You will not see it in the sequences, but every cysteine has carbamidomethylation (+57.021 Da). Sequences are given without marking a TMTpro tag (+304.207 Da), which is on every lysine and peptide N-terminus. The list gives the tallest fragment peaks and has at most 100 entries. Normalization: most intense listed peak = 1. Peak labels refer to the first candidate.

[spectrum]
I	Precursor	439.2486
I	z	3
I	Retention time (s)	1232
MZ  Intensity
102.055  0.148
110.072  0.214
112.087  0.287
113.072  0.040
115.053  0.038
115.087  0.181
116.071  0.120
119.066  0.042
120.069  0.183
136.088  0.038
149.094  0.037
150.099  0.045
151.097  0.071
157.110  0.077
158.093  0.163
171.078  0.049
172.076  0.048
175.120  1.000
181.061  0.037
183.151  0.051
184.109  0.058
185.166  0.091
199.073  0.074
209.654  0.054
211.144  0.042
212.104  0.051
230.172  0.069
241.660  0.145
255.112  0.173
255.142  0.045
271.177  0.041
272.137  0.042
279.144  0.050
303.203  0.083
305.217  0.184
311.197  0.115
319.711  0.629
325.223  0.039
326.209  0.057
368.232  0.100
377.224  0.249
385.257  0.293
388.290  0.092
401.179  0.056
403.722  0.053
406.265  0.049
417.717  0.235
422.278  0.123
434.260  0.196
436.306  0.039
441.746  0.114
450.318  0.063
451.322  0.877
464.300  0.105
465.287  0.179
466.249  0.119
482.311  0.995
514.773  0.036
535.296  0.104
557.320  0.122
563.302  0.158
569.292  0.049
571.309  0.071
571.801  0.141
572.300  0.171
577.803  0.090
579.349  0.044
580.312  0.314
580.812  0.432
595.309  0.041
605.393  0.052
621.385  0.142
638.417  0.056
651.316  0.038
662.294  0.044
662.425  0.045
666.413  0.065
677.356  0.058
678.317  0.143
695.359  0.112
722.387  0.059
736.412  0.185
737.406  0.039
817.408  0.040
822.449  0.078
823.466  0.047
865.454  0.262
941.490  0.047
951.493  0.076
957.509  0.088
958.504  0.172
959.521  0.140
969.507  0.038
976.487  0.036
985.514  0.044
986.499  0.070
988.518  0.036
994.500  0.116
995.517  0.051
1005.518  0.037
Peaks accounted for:
y1 +R	175.12
y3 +PL	385.26
y4 +P	482.31
y4^2	241.66
y5 +R	638.42
y5^2	319.71
y6^2 +D	377.22
y7^2 +E	441.75
b1 +E	434.26
b2 +E	563.30
b4^2 +DR	417.72
b5^2 +P	466.25
b6^2 +P	514.77
b7^2 +L	571.31
y1-H2O	157.11
y1-NH3	158.09
y2-NH3	271.18
y3-NH3	368.23
y4-H2O	464.30
y4-NH3	465.29
y5-NH3	621.39
y5-NH3^2	311.20
y6-NH3	736.41
y7-NH3	865.45
b4-NH3	817.41
a1	406.27
int(PL-CO)	183.15
int(PL)	211.14
int(DR)	272.14
int(EDR)	401.18
immonium E	102.06
immonium R-NH3	112.09
intact tag	305.22
Candidate: EEDRPPLR, probability 0.99
Elemental formula: C50[13C]7H95N15[15N]2O18
Theoretical neutral mass: 1314.7217 Da
Backbone bonds with an ion: 7 of 7
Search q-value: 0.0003
Protein match: Coatomer subunit beta (Copb1, Q9JIF7)
Precursor neutral mass: 1314.724 Da

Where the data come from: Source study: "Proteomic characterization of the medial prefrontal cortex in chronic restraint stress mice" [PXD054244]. Organism of origin: Mus musculus. Experimental condition: material: medial prefrontal cortex. Digestion protease: trypsin. Instrument = Orbitrap Fusion Lumos.